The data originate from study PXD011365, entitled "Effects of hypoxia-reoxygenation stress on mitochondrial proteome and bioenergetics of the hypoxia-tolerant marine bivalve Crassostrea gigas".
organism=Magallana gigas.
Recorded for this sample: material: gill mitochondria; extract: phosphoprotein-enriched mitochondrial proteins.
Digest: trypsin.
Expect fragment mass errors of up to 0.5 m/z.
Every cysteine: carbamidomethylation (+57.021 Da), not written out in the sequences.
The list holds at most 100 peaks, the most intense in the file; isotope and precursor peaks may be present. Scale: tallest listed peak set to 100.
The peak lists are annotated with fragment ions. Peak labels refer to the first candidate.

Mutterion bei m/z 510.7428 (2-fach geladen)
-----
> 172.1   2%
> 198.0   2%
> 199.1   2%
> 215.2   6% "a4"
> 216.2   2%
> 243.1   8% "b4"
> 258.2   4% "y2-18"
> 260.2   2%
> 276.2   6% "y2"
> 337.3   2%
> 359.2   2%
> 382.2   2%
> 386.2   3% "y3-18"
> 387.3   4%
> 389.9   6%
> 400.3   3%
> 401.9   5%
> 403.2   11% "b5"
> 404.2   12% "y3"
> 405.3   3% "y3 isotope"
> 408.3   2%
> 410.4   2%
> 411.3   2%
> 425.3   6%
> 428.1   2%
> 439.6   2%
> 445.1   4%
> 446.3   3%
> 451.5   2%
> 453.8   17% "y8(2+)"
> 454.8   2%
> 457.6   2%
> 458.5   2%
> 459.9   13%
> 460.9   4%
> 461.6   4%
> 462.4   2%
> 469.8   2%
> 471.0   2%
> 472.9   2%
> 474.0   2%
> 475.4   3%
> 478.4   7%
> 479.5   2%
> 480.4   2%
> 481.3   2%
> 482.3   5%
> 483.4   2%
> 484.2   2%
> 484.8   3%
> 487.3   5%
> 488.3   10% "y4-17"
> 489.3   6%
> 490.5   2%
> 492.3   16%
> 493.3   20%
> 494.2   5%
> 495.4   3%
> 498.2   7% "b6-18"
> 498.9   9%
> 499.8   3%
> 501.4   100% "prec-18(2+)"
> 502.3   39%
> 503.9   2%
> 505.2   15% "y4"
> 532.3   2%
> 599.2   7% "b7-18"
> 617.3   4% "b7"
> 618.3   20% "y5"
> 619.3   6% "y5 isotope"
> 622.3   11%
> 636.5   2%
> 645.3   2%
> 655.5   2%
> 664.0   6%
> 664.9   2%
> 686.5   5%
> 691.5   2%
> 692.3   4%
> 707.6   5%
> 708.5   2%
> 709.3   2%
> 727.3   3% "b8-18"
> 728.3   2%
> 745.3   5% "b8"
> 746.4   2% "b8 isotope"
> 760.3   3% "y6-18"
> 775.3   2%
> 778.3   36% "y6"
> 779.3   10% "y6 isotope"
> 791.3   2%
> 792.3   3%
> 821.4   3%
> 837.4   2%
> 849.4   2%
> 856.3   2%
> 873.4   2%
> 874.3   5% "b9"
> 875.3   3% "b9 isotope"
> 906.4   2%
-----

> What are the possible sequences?
GGGACLTQEK
Match probability: 0.99
Could also be: none found